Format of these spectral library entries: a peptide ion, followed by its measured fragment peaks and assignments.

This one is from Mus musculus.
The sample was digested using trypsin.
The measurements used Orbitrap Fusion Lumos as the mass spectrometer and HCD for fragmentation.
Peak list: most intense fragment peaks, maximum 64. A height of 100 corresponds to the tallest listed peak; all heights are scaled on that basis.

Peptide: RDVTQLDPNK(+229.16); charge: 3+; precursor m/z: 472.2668
167.081 3
172.108 6
175.119 3
178.202 11
185.092 4 internal-DP-CO
197.128 6
212.103 7 internal-PN
213.087 5 internal-DP
225.123 3
227.114 3
227.624 10 b4-H2O++
229.118 6 internal-LD
230.113 4 internal-TQ
230.170 37 whole tag
236.137 3
255.109 7 b2-NH3
272.135 19 b2
285.676 7 y3-NH3++
291.653 4 b5-H2O++
294.189 26 y3++
313.244 4
330.270 3
339.166 2
343.209 6 a3
371.204 14 b3
376.276 46 y1
388.239 3
428.225 10
433.219 3
437.214 3
444.256 9
444.357 2
445.253 3
454.241 31 b4-H2O
463.308 14
489.278 16
490.319 75 y2
500.304 3
501.287 5
501.324 4
528.289 6
539.257 5
555.289 5
556.284 12
565.273 2
570.345 4 y3-NH3
572.315 29 a5
576.392 3
582.299 5 b5-H2O
583.284 5 b5-NH3
587.371 100 y3
600.310 70 b5
668.372 10
685.399 18 a6
690.321 4
696.368 3 b6-NH3
702.398 7 y4
713.394 9 b6
730.420 4
739.409 4
756.436 15
811.394 8 b7-NH3
815.482 2 y5
828.420 38 b7
Conf.: almost certain

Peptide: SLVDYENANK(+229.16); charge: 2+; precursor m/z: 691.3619
136.076 33 immonium Y
173.128 100 a2
175.119 3
178.201 12
185.165 4
187.108 3 internal-VD-CO
201.123 67 b2
215.103 9 internal-VD
226.082 3 internal-EN-H2O
230.170 64 whole tag
244.093 4 internal-EN
249.160 3
251.103 27 internal-DY-CO
255.171 3
265.118 7 internal-YE-CO
279.098 11 internal-DY
291.171 5
293.113 9 internal-YE
300.192 6 b3
313.244 5
319.165 10
328.187 5 internal-LVD
330.270 4
348.119 6
376.276 49 y1
378.166 5 internal-VDY
397.208 3 b4-H2O
407.156 4 internal-YEN
408.140 4 internal-DYE
415.219 11 b4
461.204 5
463.308 10
473.256 4
473.293 7 y2-NH3
490.319 71 y2
528.298 5
544.330 3 y3-NH3
556.293 7
561.356 57 y3
571.341 3
593.221 4
599.335 4
620.291 7
627.330 5
641.346 3
658.372 17 y4-NH3
675.399 81 y4
686.367 4
786.431 13 y5-H2O
787.415 13 y5-NH3
804.442 59 y5
805.430 4
815.410 5
819.374 7
932.460 5
950.479 5 y6-NH3
967.504 33 y6
1033.507 3
1064.520 5 y7-H2O
1065.504 11 y7-NH3
1082.531 51 y7
1130.562 3
1164.577 3 y8-NH3
1181.600 9 y8
Conf.: almost certain

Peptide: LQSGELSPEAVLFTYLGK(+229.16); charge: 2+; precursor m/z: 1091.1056
145.061 8 internal-SG
178.198 9
178.205 18
187.071 21 internal-GE
197.128 6
199.108 6 internal-PE-CO
201.123 11 internal-LS
216.098 8 internal-QS
225.123 14 b2-NH3
227.102 22 internal-PE
230.170 35 whole tag
242.150 30 b2
243.134 11 internal-EL
256.093 7 internal-SGE-H2O
274.103 41 internal-SGE
294.145 6
298.140 46 internal-PEA
300.155 13 internal-GEL
310.212 6
312.155 9 b3-NH3
314.135 6 internal-SPE
329.182 11 b3
341.182 8
342.166 6
367.125 7
369.177 11 b4-NH3
369.213 15
376.276 35 y1
384.152 10
385.135 17
385.172 11 internal-SPEA
387.188 23 internal-SGEL
397.208 26 internal-PEAV
402.162 10 internal-QSGE
433.297 89 y2
452.214 8
456.209 11
470.225 6
474.220 11
480.209 7
482.298 10
484.241 14
497.236 11 b5-H2O
510.292 14 internal-PEAVL
515.247 9 b5
546.382 64 y3
584.268 8
597.324 7
657.361 7 internal-PEAVLF
709.445 60 y4
810.492 75 y5
957.560 73 y6
1070.644 67 y7
1169.712 22 y8
1170.716 28 y8 iso1
1240.749 14 y9
1241.752 21 y9 iso1
1370.795 8
1449.838 7
1466.844 45 y11
1467.847 100
1553.876 12 y12
1554.879 34
1667.963 8
Conf.: almost certain